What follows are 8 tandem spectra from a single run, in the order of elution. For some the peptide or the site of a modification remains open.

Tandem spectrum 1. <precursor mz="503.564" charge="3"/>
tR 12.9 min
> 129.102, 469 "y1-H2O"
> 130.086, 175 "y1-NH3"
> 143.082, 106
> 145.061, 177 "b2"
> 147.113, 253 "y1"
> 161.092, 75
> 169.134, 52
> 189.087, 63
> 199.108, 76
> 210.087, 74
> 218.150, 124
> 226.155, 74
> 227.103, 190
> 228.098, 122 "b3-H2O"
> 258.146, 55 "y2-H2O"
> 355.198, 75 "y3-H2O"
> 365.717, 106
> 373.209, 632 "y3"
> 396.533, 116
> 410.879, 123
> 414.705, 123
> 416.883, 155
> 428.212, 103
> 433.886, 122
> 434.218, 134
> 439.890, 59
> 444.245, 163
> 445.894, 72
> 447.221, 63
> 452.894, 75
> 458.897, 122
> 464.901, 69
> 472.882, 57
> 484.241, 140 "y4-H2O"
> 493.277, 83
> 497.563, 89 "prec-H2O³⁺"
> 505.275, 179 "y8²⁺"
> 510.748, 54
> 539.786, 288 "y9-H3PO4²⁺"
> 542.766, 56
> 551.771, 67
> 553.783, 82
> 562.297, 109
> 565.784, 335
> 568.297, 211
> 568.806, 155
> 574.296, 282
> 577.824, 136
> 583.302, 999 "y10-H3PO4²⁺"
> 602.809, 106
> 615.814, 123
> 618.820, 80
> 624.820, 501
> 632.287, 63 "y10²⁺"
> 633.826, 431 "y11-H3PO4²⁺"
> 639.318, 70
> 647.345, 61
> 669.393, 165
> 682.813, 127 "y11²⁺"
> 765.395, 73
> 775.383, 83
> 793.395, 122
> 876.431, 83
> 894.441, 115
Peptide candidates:
- GSTSS[+79.9663]TRLHEPEK - 0.95

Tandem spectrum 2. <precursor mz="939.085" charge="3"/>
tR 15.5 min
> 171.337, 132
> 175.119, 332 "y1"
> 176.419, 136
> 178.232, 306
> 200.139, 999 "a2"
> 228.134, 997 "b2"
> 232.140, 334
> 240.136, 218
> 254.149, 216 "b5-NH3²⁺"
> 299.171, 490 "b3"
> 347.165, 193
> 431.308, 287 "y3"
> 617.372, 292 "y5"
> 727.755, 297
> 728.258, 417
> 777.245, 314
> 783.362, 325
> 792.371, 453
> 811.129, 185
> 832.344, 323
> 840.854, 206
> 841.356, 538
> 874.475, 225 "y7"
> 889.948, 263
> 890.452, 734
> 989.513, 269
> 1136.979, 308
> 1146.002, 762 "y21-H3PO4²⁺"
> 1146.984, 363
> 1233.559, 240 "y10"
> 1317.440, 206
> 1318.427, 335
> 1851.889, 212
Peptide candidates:
- NLAKPGVTSTS[+79.9663]DSEDEDDQEGEKKR - 0.25
- NLAKPGVTS[+79.9663]TSDSEDEDDQEGEKKR - 0.20
- NLAKPGVTSTSDS[+79.9663]EDEDDQEGEKKR - 0.20
- NLAKPGVT[+79.9663]STSDSEDEDDQEGEKKR - 0.15

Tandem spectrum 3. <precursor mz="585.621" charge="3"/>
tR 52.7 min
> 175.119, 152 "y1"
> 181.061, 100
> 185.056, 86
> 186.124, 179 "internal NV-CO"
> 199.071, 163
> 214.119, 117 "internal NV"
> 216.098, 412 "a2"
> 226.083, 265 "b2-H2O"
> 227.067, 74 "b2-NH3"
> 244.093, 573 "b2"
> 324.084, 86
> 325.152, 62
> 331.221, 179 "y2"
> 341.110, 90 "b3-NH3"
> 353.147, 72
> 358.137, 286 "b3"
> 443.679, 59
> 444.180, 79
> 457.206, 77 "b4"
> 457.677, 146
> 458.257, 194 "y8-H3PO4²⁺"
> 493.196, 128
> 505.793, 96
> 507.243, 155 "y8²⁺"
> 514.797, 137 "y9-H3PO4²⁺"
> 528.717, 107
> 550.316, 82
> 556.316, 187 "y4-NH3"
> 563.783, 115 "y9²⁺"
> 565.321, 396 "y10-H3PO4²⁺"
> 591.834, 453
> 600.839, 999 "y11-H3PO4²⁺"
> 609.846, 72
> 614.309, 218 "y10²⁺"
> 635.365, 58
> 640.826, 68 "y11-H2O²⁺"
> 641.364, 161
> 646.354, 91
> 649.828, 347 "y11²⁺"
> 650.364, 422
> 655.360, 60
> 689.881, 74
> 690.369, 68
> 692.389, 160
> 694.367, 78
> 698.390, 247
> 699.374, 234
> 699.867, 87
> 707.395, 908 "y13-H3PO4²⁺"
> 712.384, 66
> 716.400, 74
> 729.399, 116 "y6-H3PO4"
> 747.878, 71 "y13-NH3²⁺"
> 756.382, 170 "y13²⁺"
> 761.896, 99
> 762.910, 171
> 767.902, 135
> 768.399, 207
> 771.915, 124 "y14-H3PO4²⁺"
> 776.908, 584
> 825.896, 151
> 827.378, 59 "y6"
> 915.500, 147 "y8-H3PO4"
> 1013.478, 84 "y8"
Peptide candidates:
- NENVATLSVSS[+79.9663]LERR - 0.45
- NENVATLSVS[+79.9663]SLERR - 0.40
- NENVATLS[+79.9663]VSSLERR - 0.10

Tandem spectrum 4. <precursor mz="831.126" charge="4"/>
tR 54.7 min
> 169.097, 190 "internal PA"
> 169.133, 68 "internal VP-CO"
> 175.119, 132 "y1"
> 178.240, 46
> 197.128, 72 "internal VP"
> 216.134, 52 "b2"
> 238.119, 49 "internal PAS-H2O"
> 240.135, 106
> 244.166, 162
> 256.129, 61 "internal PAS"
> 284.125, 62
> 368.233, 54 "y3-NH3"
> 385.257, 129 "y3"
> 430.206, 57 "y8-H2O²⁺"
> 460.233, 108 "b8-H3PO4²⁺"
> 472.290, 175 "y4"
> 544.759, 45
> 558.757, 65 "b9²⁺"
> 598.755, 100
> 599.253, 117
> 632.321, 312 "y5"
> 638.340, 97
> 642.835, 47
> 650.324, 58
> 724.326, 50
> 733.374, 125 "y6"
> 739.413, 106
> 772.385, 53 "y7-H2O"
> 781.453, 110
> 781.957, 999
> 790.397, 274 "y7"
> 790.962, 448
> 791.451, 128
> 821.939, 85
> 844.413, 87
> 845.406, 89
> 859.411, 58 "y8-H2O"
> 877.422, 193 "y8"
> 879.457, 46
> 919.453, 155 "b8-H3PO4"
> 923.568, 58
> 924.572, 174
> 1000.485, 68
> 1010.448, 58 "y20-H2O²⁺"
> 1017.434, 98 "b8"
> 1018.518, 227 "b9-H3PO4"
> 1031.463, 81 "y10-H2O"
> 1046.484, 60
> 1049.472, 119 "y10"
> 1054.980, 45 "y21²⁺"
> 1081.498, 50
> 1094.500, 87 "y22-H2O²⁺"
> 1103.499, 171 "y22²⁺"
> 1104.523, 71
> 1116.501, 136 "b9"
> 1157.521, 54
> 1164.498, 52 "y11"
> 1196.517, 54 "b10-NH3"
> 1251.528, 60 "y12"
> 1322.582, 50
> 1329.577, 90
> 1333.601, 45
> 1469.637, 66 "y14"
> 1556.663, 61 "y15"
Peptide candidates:
- SKKYS[+79.9663]DVEVPASVTGHSFASDGDSGTC[+57.0215]SPLR - 0.80
- S[+79.9663]KKYSDVEVPASVTGHSFASDGDSGTC[+57.0215]SPLR - 0.20

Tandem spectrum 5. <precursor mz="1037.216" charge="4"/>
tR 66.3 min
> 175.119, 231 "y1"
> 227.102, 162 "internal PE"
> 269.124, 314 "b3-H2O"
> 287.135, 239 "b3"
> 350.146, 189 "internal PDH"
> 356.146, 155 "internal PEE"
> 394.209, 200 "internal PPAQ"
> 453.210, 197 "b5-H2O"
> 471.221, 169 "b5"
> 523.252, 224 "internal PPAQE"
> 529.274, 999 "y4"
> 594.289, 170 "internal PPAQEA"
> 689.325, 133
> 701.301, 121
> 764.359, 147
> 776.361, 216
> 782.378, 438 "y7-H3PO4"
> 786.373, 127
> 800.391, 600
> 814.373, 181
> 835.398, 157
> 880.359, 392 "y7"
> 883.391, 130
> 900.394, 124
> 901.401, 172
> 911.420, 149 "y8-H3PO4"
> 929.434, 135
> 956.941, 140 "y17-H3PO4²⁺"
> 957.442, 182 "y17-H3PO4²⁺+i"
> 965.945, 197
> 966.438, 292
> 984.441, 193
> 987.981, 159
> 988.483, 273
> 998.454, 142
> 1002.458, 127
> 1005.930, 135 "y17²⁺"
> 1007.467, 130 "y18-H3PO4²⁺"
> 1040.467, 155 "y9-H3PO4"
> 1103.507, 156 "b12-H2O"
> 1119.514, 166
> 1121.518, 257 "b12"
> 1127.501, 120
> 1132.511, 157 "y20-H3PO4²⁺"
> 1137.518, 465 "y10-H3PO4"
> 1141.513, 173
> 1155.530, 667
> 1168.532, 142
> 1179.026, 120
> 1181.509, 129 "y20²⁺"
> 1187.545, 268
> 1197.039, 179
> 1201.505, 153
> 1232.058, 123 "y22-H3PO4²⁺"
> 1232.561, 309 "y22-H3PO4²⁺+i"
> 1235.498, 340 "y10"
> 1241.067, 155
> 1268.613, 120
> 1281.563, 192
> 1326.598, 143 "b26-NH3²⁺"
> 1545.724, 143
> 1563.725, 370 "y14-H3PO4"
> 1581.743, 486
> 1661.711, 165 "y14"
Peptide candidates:
- ASQPSPPAQEAGYSTLAQSYTPDHPSELPEEPSS[+79.9663]PQER - 0.45
- ASQPSPPAQEAGYSTLAQSYTPDHPS[+79.9663]ELPEEPSSPQER - 0.30
- ASQPSPPAQEAGYSTLAQSYTPDHPSELPEEPS[+79.9663]SPQER - 0.10

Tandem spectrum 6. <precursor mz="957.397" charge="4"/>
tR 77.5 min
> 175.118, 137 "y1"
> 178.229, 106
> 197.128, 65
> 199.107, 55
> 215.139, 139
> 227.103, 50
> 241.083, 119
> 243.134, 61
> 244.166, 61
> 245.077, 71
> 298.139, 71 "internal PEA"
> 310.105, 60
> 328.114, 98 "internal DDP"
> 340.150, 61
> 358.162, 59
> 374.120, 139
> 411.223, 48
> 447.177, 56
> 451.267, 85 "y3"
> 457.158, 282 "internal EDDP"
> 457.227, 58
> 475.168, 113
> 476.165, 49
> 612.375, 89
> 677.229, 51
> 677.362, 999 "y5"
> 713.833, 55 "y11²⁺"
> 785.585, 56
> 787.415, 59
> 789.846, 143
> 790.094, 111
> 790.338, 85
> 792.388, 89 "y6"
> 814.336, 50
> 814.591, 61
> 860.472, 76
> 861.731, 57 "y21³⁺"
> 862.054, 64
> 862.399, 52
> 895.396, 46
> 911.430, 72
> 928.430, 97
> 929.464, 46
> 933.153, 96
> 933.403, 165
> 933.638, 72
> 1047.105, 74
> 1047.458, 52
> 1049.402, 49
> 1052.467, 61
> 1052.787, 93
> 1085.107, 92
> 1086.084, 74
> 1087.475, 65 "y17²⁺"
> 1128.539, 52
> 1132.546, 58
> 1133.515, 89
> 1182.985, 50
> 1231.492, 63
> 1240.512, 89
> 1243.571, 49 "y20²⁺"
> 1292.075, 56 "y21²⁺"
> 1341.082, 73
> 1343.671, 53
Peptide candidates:
- S[+79.9663]EDTVPEAAS[+79.9663]PPPSQGQHYFDRFSEDDPEYLR - 0.45
- SEDT[+79.9663]VPEAAS[+79.9663]PPPSQGQHYFDRFSEDDPEYLR - 0.35
- S[+79.9663]EDT[+79.9663]VPEAASPPPSQGQHYFDRFSEDDPEYLR - 0.10

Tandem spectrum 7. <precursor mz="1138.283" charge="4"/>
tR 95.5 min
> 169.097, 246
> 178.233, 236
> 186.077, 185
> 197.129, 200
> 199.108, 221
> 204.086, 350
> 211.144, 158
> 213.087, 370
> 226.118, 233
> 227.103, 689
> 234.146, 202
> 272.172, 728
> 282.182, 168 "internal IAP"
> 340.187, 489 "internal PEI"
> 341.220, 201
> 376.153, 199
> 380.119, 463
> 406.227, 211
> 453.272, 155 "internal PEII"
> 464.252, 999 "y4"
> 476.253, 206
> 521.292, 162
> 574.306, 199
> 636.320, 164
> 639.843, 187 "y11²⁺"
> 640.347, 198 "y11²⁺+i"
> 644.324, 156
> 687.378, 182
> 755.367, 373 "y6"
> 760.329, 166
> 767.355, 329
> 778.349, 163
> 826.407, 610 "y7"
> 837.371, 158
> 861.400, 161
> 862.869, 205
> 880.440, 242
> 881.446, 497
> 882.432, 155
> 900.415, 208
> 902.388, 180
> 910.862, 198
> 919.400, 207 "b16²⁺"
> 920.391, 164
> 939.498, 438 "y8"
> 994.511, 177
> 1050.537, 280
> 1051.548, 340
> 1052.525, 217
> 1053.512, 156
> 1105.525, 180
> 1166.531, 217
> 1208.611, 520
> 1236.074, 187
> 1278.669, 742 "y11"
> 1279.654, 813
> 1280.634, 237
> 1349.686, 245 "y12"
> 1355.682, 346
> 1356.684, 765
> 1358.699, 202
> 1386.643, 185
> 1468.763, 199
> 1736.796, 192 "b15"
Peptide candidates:
- IADFGMC[+57.0215]KENIWDGVTTKTFC[+57.0215]GTPDY[+79.9663]IAPEIIAYQPYGK - 0.35
- IADFGMC[+57.0215]KENIWDGVTTKTFC[+57.0215]GT[+79.9663]PDYIAPEIIAYQPYGK - 0.15

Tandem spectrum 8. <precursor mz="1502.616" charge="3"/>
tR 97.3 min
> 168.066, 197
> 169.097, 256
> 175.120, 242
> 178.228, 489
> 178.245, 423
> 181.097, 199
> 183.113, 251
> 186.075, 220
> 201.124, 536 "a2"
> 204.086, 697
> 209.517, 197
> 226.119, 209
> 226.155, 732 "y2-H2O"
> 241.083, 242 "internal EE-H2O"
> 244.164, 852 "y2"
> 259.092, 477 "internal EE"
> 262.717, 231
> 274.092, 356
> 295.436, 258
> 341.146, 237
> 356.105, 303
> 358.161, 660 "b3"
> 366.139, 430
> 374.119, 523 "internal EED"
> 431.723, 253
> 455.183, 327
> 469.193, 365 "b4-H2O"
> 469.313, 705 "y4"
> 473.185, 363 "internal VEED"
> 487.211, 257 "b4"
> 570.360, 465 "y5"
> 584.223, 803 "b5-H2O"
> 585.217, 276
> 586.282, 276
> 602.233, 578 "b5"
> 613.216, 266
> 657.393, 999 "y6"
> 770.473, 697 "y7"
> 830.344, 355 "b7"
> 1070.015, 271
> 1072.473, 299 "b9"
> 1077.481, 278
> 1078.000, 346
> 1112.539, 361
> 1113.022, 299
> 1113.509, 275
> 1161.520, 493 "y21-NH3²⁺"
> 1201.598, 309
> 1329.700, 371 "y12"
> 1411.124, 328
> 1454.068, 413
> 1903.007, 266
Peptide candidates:
- EVEEDLDELYDS[+79.9663]LEMYNPS[+79.9663]DSGPEMEETESILSTPKPK - 0.05
- EVEEDLDELYDS[+79.9663]LEMYNPSDSGPEMEETES[+79.9663]ILSTPKPK - 0.05
- EVEEDLDELYDSLEMYNPS[+79.9663]DSGPEMEETES[+79.9663]ILSTPKPK - 0.05
- EVEEDLDELYDSLEMYNPSDS[+79.9663]GPEMEETES[+79.9663]ILSTPKPK - 0.05

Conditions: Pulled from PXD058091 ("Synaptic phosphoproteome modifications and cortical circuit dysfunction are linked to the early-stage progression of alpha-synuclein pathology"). Sample from Mus musculus. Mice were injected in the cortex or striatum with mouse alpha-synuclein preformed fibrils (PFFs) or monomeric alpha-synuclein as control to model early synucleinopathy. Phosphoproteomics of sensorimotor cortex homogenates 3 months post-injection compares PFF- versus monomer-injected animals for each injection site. The sample: strain: C57; material: sensorimotor cortex homogenate; treatment: monomeric alpha-synuclein (control); time: 3 months post-injection; extract: phosphopeptide enrichment (PolyMAC). The proteins underwent trypsin digestion. Spectra were acquired by HCD fragmentation; the instrument was Orbitrap Fusion Lumos.